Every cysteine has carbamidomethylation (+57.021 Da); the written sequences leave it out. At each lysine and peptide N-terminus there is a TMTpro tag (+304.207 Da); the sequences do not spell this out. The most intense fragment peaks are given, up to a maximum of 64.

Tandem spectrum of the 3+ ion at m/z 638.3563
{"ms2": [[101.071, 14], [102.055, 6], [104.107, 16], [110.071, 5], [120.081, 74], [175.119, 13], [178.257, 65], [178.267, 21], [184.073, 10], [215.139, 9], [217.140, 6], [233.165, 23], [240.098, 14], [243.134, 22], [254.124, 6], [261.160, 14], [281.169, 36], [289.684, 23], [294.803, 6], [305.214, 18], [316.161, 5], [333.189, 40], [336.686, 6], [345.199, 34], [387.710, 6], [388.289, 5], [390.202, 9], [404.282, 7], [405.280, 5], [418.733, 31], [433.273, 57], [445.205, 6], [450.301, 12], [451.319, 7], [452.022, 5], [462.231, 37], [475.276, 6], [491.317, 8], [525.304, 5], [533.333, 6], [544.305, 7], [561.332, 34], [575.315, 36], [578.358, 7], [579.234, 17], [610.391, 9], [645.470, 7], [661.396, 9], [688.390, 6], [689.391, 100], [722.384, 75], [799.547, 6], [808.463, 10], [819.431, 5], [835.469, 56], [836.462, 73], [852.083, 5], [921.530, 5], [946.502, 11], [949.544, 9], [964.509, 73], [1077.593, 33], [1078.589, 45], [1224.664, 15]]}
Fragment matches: [(101.071, "imm Q"), (102.055, "imm E"), (120.081, "imm F"), (175.119, "y1+"), (215.139, "int(LE-CO)"), (233.165, "int(FL-CO)"), (243.134, "int(LE)"), (261.160, "int(FL)"), (305.214, "intact tag"), (316.161, "y3-NH3+"), (333.189, "y3+"), (390.202, "int(FLE)"), (405.280, "a1+"), (433.273, "b1+"), (445.205, "y4-NH3+"), (462.231, "y4+"), (533.333, "a2+"), (544.305, "b2-NH3+"), (561.332, "b2+"), (575.315, "y5+"), (661.396, "a3+"), (689.391, "b3+"), (722.384, "y6+"), (808.463, "a4+"), (819.431, "b4-NH3+"), (835.469, "y7+"), (836.462, "b4+"), (946.502, "y8-H2O+"), (949.544, "b5+"), (964.509, "y8+"), (1077.593, "y9+"), (1078.589, "b6+"), (1224.664, "y10+")]
Putative IDs:
1) QQQFLEIFLEGTR | 99%
Monoisotopic mass: 1912.0379 Da
Matched intensity: 70%
Backbone bonds with an ion: 11 of 12
Protein match: Glycerol-3-phosphate acyltransferase 1, mitochondrial (Gpam, Q61586)
Taxon: Mus musculus
Measured neutral mass: 1912.047 Da
Order not shown by the fragments: G11-T12

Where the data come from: The sample under study is from Mus musculus. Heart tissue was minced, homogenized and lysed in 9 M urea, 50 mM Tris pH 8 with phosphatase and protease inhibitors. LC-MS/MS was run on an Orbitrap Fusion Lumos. The sample: material: heart. The digest was prepared with trypsin. Tandem mass spectra were obtained on Orbitrap Fusion Lumos by means of HCD fragmentation.